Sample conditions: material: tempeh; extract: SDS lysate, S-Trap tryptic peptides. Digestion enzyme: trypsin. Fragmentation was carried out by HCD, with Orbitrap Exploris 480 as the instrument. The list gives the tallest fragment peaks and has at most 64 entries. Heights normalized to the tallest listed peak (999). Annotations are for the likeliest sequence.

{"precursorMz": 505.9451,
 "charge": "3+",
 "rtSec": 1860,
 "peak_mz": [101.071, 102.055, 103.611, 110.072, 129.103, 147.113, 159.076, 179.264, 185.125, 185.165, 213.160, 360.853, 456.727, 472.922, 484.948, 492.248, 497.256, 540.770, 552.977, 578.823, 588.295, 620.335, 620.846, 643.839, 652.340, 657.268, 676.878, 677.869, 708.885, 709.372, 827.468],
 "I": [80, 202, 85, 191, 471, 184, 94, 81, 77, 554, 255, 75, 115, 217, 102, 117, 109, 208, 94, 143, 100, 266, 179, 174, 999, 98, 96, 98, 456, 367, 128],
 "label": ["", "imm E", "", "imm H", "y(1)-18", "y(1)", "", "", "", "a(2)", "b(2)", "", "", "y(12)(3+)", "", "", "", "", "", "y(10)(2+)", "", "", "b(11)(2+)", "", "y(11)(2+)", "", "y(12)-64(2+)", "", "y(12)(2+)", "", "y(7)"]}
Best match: VLM(ox)ESIHKSKAEK
Estimated probability: 99%
Modifications: oxidation on M3
Molecular formula: C65H114N18O21S
Theoretical neutral mass: 1514.8127 Da
Explained intensity: 64%
Observed mass: 1514.813 Da
Order not fixed by the main ion series: E4-I6, H7-A11